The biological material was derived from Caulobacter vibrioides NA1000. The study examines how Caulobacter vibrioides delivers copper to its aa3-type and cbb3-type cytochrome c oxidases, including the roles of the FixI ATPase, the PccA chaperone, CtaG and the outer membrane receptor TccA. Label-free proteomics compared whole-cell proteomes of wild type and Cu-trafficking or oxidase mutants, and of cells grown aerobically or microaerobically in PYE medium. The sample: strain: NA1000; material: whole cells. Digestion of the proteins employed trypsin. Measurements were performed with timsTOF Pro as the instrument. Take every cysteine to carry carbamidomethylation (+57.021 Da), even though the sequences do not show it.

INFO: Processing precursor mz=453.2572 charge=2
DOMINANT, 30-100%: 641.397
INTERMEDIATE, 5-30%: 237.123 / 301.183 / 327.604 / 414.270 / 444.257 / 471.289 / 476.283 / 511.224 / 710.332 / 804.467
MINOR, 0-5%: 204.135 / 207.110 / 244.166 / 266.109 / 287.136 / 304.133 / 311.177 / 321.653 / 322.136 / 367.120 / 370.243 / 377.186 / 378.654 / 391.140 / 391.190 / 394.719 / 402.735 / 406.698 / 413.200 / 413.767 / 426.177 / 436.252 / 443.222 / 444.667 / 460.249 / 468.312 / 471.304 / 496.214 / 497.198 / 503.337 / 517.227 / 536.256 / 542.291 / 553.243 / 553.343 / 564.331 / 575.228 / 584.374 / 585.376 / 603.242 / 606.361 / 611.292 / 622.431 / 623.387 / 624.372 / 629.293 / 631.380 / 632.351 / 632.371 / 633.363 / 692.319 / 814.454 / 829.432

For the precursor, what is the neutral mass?
(m/z − 1.00728) × 2 = 904.500 Da.

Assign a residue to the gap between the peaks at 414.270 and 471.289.
A gap of 57.019 fits glycine (G), residue mass 57.021.

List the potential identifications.
TYGIGIGPK (prob. 99%)

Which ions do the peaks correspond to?
237.123	a2
244.166	y2
301.183	y3
304.133	b3-H2O
322.136	b3
402.735	y8++
414.270	y4
444.257	parent-H2O++
471.289	y5
584.374	y6
624.372	y7-NH3
641.397	y7
804.467	y8

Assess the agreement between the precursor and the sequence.
The expected m/z is 453.2582, making the error -2.2 ppm.

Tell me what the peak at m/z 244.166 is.
m/z 244.166 is due to y2, that is, the last 2 residues (PK), charge 1+.

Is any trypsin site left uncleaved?
No missed sites.

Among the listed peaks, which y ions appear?
y2, y3, y4, y5, y6, y7 and y8.